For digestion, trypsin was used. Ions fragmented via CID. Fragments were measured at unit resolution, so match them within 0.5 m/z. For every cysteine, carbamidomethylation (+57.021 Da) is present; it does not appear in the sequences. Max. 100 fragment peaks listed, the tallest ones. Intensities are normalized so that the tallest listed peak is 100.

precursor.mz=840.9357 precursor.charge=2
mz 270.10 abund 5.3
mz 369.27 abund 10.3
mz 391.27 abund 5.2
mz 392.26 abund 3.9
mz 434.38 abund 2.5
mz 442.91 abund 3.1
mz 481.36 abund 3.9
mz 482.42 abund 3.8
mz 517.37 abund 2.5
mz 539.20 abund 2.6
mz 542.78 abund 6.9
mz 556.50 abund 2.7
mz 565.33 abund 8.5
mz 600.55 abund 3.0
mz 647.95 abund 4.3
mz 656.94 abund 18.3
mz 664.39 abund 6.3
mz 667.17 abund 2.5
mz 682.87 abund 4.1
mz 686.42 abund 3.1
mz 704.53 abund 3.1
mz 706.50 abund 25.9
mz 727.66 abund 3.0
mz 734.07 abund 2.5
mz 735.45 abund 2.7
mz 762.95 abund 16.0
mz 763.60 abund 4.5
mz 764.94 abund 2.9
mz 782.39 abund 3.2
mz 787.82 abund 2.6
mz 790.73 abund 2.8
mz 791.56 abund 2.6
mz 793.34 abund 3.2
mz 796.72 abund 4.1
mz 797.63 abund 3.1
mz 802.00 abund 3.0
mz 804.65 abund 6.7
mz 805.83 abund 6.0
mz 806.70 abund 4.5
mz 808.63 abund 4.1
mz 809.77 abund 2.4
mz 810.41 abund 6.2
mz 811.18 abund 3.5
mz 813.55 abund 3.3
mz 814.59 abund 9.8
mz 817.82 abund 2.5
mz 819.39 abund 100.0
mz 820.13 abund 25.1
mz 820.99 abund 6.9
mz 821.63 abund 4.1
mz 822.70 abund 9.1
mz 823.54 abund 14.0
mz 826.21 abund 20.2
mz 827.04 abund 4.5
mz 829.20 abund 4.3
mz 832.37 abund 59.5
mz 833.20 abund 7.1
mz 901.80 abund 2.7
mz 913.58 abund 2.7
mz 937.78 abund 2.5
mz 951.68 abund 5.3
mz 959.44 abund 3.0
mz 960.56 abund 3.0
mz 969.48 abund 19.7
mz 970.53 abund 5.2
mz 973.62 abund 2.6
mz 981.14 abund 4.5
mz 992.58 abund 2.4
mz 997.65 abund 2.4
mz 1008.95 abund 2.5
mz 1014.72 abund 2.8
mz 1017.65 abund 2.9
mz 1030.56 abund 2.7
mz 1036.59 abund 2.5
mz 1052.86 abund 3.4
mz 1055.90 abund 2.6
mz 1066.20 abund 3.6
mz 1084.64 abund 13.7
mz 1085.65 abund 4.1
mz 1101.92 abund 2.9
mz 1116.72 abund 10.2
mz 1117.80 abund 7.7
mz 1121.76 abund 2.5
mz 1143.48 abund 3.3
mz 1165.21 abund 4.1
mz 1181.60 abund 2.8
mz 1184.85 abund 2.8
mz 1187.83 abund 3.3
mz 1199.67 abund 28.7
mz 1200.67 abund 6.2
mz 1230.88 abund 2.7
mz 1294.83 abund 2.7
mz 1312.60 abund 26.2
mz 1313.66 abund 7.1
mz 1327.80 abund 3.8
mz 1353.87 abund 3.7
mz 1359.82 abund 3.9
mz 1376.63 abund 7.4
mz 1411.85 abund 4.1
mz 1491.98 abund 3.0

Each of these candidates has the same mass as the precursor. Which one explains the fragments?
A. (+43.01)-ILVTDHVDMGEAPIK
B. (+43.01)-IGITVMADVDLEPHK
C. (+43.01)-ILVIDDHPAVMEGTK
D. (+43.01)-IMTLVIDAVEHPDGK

Candidate C. b and y ions that find a matching peak: 9 for A, 2 for B, 21 for C and 3 for D.

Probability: 85%
Identified fragments: b2 at 270.10; b3 at 369.27; y4 at 434.38; y5 at 565.33; y12++ at 656.94; y6 at 664.39; y13++ at 706.50; y7 at 735.45; y14++ at 762.95; y8-H2O at 814.59; y8 at 832.37; y8 isotope at 833.20; y9 at 969.48; y9 isotope at 970.53; b9 at 1017.65; y10 at 1084.64; y10 isotope at 1085.65; b10 at 1116.72; b10 isotope at 1117.80; y11-H2O at 1181.60; y11 at 1199.67; y11 isotope at 1200.67; y12 at 1312.60; y12 isotope at 1313.66; b12 at 1376.63; y13 at 1411.85